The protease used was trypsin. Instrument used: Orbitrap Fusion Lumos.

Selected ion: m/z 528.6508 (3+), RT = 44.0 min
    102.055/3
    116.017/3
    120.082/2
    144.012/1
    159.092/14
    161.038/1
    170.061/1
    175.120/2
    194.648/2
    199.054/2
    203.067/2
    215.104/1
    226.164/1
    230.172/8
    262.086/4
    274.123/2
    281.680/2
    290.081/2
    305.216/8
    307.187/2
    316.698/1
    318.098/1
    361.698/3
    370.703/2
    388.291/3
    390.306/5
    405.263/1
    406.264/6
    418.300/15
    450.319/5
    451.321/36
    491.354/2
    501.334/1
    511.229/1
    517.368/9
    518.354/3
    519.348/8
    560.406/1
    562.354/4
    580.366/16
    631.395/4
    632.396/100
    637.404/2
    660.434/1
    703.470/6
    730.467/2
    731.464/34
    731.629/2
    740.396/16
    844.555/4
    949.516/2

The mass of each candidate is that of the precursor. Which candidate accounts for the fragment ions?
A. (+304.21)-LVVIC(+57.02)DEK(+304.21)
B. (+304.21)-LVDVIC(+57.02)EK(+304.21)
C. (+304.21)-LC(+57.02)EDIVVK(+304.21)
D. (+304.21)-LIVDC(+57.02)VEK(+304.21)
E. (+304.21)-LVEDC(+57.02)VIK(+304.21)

Candidate B: (+304.21)-LVDVIC(+57.02)EK(+304.21). For the b and y ions, the match counts are 5 for A, 10 for B, 3 for C, 4 for D and 4 for E.

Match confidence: 0.99
Marked peaks: imm. E 102.06 | int. VD 215.10 | y1++ 226.16 | int. C(+57.02)E-CO 262.09 | int. IC(+57.02) 274.12 | y2-H2O++ 281.68 | int. C(+57.02)E 290.08 | whole tag 305.22 | y3-H2O++ 361.70 | y3++ 370.70 | a1 390.31 | b1 418.30 | y1 451.32 | b2 517.37 | y2-H2O 562.35 | y2 580.37 | b3 632.40 | a4 703.47 | b4 731.46 | y3 740.40 | b5 844.56